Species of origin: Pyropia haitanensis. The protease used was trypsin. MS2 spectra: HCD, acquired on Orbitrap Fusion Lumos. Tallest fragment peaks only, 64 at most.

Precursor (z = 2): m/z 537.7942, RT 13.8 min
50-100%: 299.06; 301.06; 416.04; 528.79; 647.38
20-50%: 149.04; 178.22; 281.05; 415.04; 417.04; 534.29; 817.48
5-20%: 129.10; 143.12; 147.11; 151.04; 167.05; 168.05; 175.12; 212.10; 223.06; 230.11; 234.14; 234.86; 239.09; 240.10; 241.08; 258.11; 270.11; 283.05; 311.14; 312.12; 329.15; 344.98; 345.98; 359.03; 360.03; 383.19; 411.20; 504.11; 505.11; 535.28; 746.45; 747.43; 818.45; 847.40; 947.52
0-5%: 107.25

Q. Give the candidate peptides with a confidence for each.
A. QEAVLSAAASK
P(correct): 99%
Not ruled out: none close

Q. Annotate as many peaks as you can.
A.
y1	147.11
y2	234.14
y6	534.29
y7	647.38
y8	746.45
y9	817.48
b2	258.11
b3	329.15
y1-H2O	129.10
b2-H2O	240.10
b2-NH3	241.08
b3-H2O	311.14
b3-NH3	312.12
prec-H2O^2	528.79